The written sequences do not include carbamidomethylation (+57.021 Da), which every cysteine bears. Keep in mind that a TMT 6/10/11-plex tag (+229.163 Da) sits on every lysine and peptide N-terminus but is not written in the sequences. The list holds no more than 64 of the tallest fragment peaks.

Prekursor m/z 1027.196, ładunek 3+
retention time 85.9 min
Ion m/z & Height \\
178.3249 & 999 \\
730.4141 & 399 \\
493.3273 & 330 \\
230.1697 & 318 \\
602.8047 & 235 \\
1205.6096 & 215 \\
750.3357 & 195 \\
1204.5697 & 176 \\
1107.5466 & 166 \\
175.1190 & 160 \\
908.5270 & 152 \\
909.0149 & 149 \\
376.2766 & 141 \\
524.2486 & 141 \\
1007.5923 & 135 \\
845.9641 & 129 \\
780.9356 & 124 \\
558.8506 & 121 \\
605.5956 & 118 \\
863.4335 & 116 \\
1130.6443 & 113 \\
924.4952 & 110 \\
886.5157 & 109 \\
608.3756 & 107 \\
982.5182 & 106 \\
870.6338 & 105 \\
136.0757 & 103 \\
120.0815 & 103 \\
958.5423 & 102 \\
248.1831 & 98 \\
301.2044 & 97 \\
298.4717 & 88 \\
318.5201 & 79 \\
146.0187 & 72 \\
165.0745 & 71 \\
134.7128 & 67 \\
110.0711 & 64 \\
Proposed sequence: AVKLDMVEDTEGEPPFLPESFDR [near certain, 99%]
Molecular formula: C132[13C]8H217N29[15N]2O44S
Theoretical neutral mass: 3078.5625 Da
Intensity explained: 44%
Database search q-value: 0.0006
From protein: tRNA (cytosine(72)-C(5))-methyltransferase NSUN6 (NSUN6, Q8TEA1)
Location: 297-319
Species: Homo sapiens
Order not shown by the fragments: V2-L4, E8-D9, E11-E13, P15-F16, P18-E19, S20-D22
Peak identities: 120.0815 (F immonium) | 175.1190 (y1) | 230.1697 (whole tag) | 301.2044 (b1) | 493.3273 (b5^2+) | 524.2486 (y4) | 558.8506 (b6^2+) | 602.8047 (y10^2+) | 608.3756 (b7^2+) | 730.4141 (b9^2+) | 750.3357 (y6) | 780.9356 (b10^2+) | 863.4335 (y7) | 870.6338 (b4) | 1107.5466 (y9)

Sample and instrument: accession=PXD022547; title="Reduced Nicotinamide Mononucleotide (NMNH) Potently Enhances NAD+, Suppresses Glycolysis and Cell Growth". Sample origin: Homo sapiens. The sample: material: cultured cells. Digestion was done with trypsin. Precursors were fragmented using HCD; instrument: Orbitrap Fusion Lumos.